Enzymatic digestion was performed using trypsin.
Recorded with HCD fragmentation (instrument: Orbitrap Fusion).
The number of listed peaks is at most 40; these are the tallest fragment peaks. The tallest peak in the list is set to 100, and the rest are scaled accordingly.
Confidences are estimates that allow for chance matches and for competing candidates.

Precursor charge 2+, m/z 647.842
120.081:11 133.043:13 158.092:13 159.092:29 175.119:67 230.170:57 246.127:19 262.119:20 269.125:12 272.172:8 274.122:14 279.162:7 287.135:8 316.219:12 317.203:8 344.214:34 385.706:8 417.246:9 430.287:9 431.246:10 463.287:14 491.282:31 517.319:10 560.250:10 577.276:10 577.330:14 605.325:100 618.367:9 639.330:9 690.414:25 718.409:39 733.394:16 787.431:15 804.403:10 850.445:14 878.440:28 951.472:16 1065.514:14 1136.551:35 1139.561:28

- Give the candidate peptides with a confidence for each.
  (tmt)-NFNIC(cam)LER (confident, 99%)

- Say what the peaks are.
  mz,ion
120.081,Imm-F
133.043,Imm-C(cam)
158.092,y1-NH3
175.119,y1
230.170,cleaved tag
246.127,IC(cam)-CO internal
262.119,FN internal
274.122,IC(cam) internal
287.135,y2-NH3
316.219,a1
344.214,b1
417.246,y3
463.287,a2
491.282,b2
560.250,y4-NH3
577.276,y4
577.330,a3
605.325,b3
639.330,p-NH3^2
690.414,a4
718.409,b4
804.403,y6
850.445,a5
878.440,b5
951.472,y7

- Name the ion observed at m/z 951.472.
  m/z 951.472 represents y7, namely the last 7 residues (FNICLER), charge 1+.

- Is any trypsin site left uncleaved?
  No, none.

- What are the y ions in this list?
  y1, y3, y4, y6 and y7.

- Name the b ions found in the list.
  b1, b2, b3, b4 and b5.